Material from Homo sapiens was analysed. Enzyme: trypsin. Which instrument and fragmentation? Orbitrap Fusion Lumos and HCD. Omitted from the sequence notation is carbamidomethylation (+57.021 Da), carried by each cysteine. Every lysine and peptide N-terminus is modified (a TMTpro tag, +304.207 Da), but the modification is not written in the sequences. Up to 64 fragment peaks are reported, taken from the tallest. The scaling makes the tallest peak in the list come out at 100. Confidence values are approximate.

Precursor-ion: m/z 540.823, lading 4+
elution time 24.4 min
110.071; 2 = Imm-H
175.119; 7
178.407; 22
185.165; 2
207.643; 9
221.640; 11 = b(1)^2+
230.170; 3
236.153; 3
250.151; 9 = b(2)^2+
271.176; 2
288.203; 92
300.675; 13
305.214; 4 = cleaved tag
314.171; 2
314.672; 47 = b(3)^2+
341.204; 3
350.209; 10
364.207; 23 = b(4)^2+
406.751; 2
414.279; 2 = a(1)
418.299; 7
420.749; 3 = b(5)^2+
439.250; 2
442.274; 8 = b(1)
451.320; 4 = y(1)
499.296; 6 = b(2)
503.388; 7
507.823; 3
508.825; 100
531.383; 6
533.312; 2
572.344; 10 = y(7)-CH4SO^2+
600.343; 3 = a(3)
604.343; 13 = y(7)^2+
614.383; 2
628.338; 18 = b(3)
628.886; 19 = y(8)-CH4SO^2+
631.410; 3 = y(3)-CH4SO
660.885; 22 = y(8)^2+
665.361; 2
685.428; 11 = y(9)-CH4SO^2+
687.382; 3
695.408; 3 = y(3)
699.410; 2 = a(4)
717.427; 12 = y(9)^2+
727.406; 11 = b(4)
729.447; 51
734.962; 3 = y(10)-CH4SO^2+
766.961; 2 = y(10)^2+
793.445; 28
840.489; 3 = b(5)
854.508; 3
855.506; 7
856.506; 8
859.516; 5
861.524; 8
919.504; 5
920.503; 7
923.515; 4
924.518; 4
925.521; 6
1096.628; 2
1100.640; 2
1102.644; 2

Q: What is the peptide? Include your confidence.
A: HGEVILENIRPM(ox)K, probability 90%

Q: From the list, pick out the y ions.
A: y1, y3, y7, y8, y9 and y10.

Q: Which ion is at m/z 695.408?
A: The signal at m/z 695.408 corresponds to y(3), namely the last 3 residues (PMK), charge 1+.